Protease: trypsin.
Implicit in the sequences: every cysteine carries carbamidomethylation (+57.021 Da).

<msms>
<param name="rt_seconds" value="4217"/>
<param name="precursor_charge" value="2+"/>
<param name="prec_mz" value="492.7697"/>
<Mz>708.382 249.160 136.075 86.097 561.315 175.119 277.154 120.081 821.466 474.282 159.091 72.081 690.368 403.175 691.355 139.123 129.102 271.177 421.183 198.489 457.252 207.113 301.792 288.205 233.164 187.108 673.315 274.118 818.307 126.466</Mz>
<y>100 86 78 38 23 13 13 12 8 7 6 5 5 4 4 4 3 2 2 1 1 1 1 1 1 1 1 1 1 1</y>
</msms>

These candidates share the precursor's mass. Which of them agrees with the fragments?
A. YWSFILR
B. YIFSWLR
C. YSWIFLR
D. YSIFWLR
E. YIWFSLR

B, peptide YIFSWLR. Matched b and y ion counts: 3 for A, 7 for B, 3 for C, 4 for D and 5 for E.

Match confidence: 99%
Matched peaks:
- 708.382: y5
- 249.160: a2
- 136.075: imm. Y
- 86.097: imm. L/I
- 561.315: y4
- 175.119: y1
- 277.154: b2
- 120.081: imm. F
- 821.466: y6
- 474.282: y3
- 159.091: imm. W
- 690.368: y5-18
- 691.355: y5-17
- 271.177: y2-17
- 457.252: y3-17
- 288.205: y2
- 274.118: internal SW